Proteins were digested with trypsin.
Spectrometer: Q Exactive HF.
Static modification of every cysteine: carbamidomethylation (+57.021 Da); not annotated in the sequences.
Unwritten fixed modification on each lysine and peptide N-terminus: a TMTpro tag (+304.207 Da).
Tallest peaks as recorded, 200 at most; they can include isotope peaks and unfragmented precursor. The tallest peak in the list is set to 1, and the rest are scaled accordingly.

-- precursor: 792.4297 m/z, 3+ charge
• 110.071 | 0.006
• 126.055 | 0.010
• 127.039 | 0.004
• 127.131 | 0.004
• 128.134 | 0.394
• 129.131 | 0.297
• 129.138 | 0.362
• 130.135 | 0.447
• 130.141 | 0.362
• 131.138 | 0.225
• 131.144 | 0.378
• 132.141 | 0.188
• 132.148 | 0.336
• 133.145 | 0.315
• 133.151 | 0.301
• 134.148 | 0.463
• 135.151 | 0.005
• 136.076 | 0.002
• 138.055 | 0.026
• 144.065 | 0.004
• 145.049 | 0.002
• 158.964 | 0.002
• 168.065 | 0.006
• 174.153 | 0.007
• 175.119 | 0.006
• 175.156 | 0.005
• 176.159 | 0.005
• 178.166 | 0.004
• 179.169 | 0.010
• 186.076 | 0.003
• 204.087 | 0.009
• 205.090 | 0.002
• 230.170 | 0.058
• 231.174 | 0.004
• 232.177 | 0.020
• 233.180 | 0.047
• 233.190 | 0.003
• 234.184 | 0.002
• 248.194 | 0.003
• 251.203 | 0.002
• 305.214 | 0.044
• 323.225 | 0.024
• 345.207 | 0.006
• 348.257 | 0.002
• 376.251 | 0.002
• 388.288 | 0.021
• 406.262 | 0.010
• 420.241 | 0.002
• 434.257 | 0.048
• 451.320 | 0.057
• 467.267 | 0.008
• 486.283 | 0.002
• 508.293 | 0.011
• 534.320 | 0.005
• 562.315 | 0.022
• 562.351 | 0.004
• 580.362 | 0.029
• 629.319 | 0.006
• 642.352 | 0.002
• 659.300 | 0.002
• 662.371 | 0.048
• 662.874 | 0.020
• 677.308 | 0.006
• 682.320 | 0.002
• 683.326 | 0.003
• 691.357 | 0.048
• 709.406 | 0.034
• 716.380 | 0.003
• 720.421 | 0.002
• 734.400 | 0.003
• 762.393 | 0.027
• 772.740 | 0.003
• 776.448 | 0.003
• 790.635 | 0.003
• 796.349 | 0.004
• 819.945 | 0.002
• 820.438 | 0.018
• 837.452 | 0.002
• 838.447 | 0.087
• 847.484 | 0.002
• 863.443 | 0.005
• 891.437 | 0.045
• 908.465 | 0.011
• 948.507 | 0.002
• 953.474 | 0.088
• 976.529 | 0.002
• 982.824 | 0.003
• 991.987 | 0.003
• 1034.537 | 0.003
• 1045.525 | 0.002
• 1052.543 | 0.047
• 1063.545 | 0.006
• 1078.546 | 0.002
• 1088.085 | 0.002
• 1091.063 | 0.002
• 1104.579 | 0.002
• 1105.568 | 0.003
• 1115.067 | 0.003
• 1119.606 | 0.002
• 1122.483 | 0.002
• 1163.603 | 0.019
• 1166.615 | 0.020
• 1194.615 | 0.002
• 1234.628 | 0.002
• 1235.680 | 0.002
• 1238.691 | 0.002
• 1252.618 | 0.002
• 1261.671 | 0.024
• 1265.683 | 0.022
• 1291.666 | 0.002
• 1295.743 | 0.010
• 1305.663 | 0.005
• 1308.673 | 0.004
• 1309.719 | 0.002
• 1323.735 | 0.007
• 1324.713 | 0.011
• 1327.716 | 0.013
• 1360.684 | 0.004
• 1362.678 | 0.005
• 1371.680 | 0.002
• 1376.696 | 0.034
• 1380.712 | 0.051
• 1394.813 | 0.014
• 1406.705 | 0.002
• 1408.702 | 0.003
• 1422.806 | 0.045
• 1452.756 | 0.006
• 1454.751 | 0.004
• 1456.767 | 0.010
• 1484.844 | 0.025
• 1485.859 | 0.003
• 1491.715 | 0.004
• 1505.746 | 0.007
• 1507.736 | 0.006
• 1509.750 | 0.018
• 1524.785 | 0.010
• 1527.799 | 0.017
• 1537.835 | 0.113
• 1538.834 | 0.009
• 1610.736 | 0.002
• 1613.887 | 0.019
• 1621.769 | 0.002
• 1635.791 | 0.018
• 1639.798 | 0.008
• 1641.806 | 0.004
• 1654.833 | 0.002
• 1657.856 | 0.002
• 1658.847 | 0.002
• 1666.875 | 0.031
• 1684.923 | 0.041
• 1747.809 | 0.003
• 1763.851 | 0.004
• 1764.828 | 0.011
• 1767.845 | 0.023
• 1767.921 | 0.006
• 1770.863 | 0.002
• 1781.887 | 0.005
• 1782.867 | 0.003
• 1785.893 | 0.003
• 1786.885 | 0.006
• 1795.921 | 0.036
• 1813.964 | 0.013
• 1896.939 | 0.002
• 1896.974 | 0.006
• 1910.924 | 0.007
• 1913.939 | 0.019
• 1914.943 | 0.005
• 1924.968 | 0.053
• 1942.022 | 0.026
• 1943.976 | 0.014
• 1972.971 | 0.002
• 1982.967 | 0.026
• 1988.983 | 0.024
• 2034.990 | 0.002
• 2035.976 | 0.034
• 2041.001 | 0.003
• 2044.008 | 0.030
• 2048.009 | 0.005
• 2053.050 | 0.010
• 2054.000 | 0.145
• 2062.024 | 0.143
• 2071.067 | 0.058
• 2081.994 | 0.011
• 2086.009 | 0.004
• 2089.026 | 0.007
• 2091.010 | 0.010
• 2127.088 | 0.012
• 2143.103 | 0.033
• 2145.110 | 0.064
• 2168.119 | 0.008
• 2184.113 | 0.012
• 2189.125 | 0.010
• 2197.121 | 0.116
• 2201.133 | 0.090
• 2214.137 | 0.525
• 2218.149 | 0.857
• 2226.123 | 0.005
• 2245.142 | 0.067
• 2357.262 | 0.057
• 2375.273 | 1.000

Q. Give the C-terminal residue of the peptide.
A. That is lysine (K).

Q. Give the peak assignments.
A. 2375.273 = p+, 134.148 = reporter, 130.135 = reporter, 128.134 = reporter, 131.144 = reporter, 130.141 = reporter, 129.138 = reporter, 132.148 = reporter, 133.145 = reporter, 133.151 = reporter, 129.131 = reporter, 131.138 = reporter, 132.141 = reporter, 1537.835 = b8+, 953.474 = y5+, 838.447 = y4+, 451.320 = y1+, 1924.968 = b11+, 434.257 = b1+, 662.371 = b6++, 691.357 = b3+, 1052.543 = y6+, 891.437 = b5+, 1422.806 = b7+, 305.214 = whole tag, 1684.923 = y9+, 1795.921 = b10+, 709.406 = y3+, 1666.875 = b9+, 580.362 = y2+, 762.393 = b4+, 1942.022 = y11+, 1484.844 = y7+, 562.315 = b2+, 662.874 = b6++ iso1, 1613.887 = y8+, 820.438 = y4-H2O+, 1394.813 = a7+, 1813.964 = y10+, 406.262 = a1+, 1295.743 = a6+, 1538.834 = b8+ iso1, 1323.735 = b6+, 1767.921 = a10+, 1896.974 = a11+, 863.443 = a5+, 135.151 = reporter, 534.320 = a2+, 127.131 = reporter, 562.351 = y2-H2O+, 1485.859 = y7+ iso1, 1034.537 = y6-H2O+, 776.448 = int(EKVD), 734.400 = a4+

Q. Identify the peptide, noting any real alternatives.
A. EQEAEKVDEEEK
Confidence: 99%